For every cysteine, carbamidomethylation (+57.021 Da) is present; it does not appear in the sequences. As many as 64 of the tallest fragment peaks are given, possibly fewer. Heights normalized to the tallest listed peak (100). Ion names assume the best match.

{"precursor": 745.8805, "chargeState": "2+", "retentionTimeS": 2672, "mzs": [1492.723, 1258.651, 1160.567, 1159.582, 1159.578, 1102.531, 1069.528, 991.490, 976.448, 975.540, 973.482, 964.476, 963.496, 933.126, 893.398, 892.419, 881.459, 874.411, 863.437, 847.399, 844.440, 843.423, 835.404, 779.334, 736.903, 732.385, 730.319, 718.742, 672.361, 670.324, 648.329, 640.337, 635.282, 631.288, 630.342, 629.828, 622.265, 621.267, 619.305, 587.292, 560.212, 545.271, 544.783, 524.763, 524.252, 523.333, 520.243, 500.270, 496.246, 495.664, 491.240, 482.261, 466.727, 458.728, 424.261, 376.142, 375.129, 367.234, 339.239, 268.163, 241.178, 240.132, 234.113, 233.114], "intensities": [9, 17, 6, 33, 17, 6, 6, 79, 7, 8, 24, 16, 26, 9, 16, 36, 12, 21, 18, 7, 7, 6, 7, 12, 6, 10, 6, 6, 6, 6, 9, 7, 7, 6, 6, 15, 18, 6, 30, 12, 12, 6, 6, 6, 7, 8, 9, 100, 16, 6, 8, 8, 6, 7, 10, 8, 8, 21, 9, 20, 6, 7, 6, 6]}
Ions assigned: y2 +VD (233.114), y5 +PAV (500.270), b5 (587.292), b7 +FT (835.404), b8 +G (892.419), b9 +V (991.490), b11 +PA (1159.582), b12 +V (1258.651), y5-H2O (482.261), b8-H2O (874.411), b9-H2O (973.482), a9 (963.496), int VPAV (367.234)
Ranked matches: {"VLMQDFTGVPAVVD": "strong"}
Calculated monoisotopic mass: 1489.7487 Da; Matched intensity: 45%; Backbone bonds with an ion: 6 of 13; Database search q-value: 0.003; Taxon: Caulobacter vibrioides; Measured neutral mass: 1489.746 Da; Termini: one end was not made by the enzyme; Residues whose order the peaks leave open: V1-D5, F6-T7, P10-A11, V13-D14

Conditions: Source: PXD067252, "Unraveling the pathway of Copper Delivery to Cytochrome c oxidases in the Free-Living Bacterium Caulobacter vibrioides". The sample originates from Caulobacter vibrioides NA1000. Sample details: strain: NA1000; material: whole cells. The proteins underwent trypsin digestion. These spectra were measured on timsTOF Pro.